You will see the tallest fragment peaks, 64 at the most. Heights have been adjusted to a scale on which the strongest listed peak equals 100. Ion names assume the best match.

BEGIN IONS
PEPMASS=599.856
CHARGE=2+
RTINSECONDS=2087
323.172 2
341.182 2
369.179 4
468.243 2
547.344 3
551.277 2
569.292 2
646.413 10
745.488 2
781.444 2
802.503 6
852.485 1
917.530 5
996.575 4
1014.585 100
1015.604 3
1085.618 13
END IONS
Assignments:
1014.585  y10+
1085.618  y11+
646.413  y6+
802.503  y8+
917.530  y9+
369.179  PDGV internal
996.575  y10-H2O+
547.344  y5+
569.292  PDGVVT internal
468.243  PDGVV internal
745.488  y7+
852.485  b9+
Putative peptide: IAPDGVVTVISK
Match confidence: 99%
Other contenders: -
PTMs: none | Elemental formula: C54H95N13O17 | Matched intensity: 94% | Bonds covered: 8 of 11 | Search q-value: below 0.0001 | Residues the ladder does not order: T8-V9, I10-K12

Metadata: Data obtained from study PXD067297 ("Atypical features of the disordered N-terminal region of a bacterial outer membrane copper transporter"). Sample source (organism): Caulobacter vibrioides NA1000. Sample conditions: strain: NA1000; medium: PYE. Digestion was done with trypsin. Spectra were acquired on timsTOF Pro.